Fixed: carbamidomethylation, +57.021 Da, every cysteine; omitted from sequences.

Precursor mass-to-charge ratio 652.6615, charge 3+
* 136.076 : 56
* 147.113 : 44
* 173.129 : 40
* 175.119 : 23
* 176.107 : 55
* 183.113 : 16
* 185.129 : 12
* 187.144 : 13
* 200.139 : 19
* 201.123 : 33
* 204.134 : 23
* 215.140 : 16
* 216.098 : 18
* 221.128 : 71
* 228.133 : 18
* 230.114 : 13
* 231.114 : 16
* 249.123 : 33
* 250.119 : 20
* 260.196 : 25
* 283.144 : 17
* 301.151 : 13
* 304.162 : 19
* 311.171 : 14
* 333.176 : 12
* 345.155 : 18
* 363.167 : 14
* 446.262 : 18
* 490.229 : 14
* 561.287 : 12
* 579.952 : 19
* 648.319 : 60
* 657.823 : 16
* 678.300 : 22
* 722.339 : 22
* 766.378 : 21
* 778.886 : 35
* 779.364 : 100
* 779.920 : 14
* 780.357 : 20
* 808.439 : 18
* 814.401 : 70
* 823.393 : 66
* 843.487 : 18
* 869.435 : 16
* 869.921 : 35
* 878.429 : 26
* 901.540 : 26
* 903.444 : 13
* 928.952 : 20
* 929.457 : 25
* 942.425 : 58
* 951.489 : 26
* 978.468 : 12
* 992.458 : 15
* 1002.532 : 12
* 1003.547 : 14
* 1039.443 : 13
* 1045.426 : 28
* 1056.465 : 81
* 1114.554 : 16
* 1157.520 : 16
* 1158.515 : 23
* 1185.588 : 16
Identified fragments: {"175.119": "y1 +R", "304.162": "y2 +E", "490.229": "y4 +GE", "766.378": "y6 +LY", "823.393": "y7 +G", "951.489": "y8 +K", "1114.554": "y9 +Y", "1185.588": "y10 +A", "657.823": "y11++ +E", "722.339": "y12++ +E", "778.886": "y13++ +L", "814.401": "y14++ +A", "878.429": "y15++ +Q", "928.952": "y16++ +T", "201.123": "b2 +VT", "869.435": "y15-H2O++", "869.921": "y15-NH3++", "183.113": "b2-H2O", "311.171": "b3-H2O", "173.129": "a2", "301.151": "TQA internal", "136.076": "immonium Y", "929.457": "y16++ iso1"}
Possible sequences:
  VTQALEEAYKGLYGEER: 99%
Elemental formula: C86H134N22O30; Mass error: -0.5 ppm; Matched intensity: 37%; Bonds covered: 14 of 16; Observed mass: 1954.963 Da; Order not fixed by the main ion series: L12-Y13, G14-E15

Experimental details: For digestion, trypsin was used.